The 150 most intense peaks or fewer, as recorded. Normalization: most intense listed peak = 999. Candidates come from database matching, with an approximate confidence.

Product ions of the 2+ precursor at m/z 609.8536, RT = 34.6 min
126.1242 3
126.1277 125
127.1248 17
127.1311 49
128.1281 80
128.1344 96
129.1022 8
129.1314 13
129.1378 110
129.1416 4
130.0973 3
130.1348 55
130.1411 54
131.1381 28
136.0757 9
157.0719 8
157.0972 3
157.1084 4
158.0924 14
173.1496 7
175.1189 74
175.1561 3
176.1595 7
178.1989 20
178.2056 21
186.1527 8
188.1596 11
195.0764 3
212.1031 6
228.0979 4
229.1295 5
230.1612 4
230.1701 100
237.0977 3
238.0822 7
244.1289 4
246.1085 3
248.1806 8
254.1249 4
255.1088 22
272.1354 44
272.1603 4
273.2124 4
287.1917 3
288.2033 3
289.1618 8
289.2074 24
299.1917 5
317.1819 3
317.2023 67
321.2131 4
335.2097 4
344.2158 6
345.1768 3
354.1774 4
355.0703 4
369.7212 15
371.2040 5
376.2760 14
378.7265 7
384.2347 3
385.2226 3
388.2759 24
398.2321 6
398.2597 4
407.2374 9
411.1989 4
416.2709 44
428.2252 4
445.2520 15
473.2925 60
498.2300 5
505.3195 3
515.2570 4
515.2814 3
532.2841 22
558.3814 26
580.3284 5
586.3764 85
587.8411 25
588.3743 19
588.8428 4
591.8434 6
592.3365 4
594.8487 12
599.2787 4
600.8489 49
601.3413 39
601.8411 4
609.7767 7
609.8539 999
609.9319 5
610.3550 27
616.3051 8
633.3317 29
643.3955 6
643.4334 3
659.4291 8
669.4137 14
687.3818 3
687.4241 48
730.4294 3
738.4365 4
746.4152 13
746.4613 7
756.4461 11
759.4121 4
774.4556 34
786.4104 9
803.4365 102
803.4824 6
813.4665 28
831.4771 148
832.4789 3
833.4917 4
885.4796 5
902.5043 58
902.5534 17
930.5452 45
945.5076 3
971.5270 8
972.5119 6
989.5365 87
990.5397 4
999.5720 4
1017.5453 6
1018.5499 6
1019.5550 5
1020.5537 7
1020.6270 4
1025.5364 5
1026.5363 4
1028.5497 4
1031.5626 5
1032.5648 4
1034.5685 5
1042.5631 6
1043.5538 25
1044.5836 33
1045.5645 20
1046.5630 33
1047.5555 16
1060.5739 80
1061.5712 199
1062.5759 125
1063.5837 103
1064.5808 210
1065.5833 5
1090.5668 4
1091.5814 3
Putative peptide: [TMT6plex]-SVGLTSGVNR
Assignment confidence: almost certain
Competing matches: nothing close
Modified residues: a TMT 6/10/11-plex tag on the N-terminus
Precursor mass error: -0.4 ppm
Explained intensity: 69%
Backbone bonds with an ion: 9 of 9
Order not shown by the fragments: none
Annotation: 126.1242 tag reporter, 126.1277 tag reporter, 127.1248 tag reporter, 127.1311 tag reporter, 128.1281 tag reporter, 128.1344 tag reporter, 129.1022 int VG-CO, 129.1314 tag reporter, 129.1378 tag reporter, 129.1416 tag reporter, 130.1348 tag reporter, 130.1411 tag reporter, 131.1381 tag reporter, 157.0972 int VG, 157.1084 y1-H2O, 158.0924 y1-NH3, 175.1189 y1, 228.0979 int TSG-H2O, 230.1701 cleaved tag, 244.1289 int SGV, 246.1085 int TSG, 272.1354 y2-NH3, 272.1603 int GLT, 289.1618 y2, 289.2074 a1, 317.2023 b1, 345.1768 int TSGV, 371.2040 y3-NH3, 388.2759 a2, 398.2597 b2-H2O, 416.2709 b2, 428.2252 y4-NH3, 445.2520 y4, 473.2925 b3, 515.2570 y5-NH3, 532.2841 y5, 558.3814 a4, 586.3764 b4, 600.8489 prec-H2O++, 601.3413 prec-NH3++, 601.8411 prec-NH3++ M+1, 609.8539 prec++, 610.3550 prec++ M+1, 616.3051 y6-NH3, 633.3317 y6, 659.4291 a5, 669.4137 b5-H2O, 687.4241 b5, 746.4152 y7, 746.4613 a6, 756.4461 b6-H2O, 774.4556 b6, 786.4104 y8-NH3, 803.4365 y8, 803.4824 a7, 813.4665 b7-H2O, 831.4771 b7, 832.4789 b7 M+1, 885.4796 y9-NH3, 902.5043 y9, 902.5534 a8, 930.5452 b8, 1044.5836 b9

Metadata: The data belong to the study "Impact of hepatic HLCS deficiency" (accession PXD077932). The specimen is from Mus musculus. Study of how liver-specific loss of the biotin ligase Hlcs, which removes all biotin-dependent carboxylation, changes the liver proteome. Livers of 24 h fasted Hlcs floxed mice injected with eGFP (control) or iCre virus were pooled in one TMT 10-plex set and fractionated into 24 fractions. Sample details: run type: fraction series; material: liver; genotype: Hlcs floxed; time: 24 h fasted; tmt mix: eGFP-injected control and iCre-injected Hlcs liver knockout; fraction: 14. For digestion, trypsin was used. How were the spectra acquired? On Orbitrap Fusion Lumos, using HCD.